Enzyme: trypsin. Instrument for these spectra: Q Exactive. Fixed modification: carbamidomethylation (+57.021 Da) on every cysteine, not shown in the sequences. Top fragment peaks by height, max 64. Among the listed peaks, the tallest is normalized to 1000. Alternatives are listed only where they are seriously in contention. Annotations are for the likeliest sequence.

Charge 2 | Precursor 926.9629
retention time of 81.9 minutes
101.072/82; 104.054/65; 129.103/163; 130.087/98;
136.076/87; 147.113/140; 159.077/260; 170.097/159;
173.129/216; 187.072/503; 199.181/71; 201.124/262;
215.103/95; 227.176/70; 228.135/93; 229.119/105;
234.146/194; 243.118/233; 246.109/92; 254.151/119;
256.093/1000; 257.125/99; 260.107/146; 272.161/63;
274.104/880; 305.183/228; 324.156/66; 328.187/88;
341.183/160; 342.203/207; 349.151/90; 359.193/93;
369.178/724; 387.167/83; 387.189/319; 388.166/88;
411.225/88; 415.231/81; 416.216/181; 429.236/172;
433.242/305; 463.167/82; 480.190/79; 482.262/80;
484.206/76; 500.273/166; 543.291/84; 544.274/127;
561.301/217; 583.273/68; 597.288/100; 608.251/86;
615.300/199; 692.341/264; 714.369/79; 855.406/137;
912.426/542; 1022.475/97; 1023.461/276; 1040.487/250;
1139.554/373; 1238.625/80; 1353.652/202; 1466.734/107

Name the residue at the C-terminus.
Lysine, i.e. K.

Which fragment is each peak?
147.11 y(1), 234.15 y(2), 305.18 y(3), 433.24 y(4), 561.30 y(5), 692.34 y(6), 855.41 y(7), 912.43 y(8), 1040.49 y(9), 1139.55 y(10), 1238.63 y(11), 1353.65 y(12), 1466.73 y(13), 187.07 b(2), 274.10 b(3), 387.19 b(4), 500.27 b(5), 615.30 b(6), 714.37 b(7), 129.10 y(1)-H2O, 130.09 y(1)-NH3, 415.23 y(4)-H2O, 416.22 y(4)-NH3, 543.29 y(5)-H2O, 544.27 y(5)-NH3, 1022.48 y(9)-H2O, 1023.46 y(9)-NH3, 256.09 b(3)-H2O, 369.18 b(4)-H2O, 482.26 b(5)-H2O, 597.29 b(6)-H2O, 159.08 a(2), 246.11 a(3), 359.19 a(4), 173.13 internal-SL-CO, 199.18 internal-LL-CO, 201.12 internal-SL, 215.10 internal-DV, 227.18 internal-LL, 228.14 internal-VQ, 229.12 internal-LD, 254.15 internal-ASL-H2O, 257.13 internal-QQ, 260.11 internal-MQ, 272.16 internal-ASL, 328.19 internal-LDV, 342.20 internal-LLD, 349.15 internal-QGY, 388.17 internal-MQQ, 429.24 internal-SLLD, 480.19 internal-QGYM, 101.07 imm Q, 104.05 imm M, 136.08 imm Y

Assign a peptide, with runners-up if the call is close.
DASLLDVVQGYMQQASK
Conf.: 0.99
Lower-ranked matches: n/a

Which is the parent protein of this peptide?
Apolipoprotein C-III (APOC3, P0DN28), residues 23 to 39 (shared; other genes: 1).

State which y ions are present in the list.
y1, y2, y3, y4, y5, y6, y7, y8, y9, y10, y11, y12 and y13.